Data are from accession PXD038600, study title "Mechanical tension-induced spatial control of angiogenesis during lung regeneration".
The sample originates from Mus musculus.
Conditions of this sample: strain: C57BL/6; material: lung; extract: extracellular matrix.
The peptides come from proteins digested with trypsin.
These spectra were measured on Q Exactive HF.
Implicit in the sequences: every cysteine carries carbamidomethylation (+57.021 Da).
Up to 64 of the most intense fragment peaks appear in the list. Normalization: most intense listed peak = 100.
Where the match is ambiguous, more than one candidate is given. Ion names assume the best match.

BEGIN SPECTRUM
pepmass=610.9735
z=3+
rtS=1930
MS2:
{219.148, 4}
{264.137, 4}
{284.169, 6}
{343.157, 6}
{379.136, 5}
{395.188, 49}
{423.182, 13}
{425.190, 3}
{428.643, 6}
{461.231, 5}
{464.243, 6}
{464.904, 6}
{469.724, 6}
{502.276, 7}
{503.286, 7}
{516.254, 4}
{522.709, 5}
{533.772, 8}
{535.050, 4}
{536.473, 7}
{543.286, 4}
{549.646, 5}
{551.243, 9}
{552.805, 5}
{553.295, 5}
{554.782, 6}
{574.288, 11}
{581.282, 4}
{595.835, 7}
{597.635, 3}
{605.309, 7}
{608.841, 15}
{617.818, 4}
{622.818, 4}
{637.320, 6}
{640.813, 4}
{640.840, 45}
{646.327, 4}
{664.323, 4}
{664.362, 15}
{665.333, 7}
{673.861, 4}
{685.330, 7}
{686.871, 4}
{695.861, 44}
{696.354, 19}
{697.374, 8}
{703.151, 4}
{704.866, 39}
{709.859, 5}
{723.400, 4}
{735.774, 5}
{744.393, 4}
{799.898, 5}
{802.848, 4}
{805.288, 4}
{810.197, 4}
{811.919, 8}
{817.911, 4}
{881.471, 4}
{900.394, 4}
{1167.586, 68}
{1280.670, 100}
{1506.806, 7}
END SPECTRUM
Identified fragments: y2 +HK at 284.169, y6 at 744.393, y7 +H at 881.471, y9^2 +GQ at 533.772, y10 +T at 1167.586, y11 +L at 1280.670, y11^2 at 640.840, y12^2 +Q at 704.866, y14^2 +DV at 811.919, b4 at 423.182, b5 +Q at 551.243, b6 +L at 664.323, y11-CH4SO^2 at 608.841, y12-H2O^2 at 695.861, y12-NH3^2 at 696.354, a4 at 395.188, DVQ internal at 343.157, PDVQL internal at 553.295
Best candidate: [-17.0265]-QPDVQLTGQHM[+15.9949]SLIHK
Match confidence: very strong, 99%
Calculated mass: 1829.9094 Da
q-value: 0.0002
Neutral mass: 1829.899 Da
Order not shown by the fragments: Q1-P2, D3-V4, G8-Q9, M11-I14, H15-K16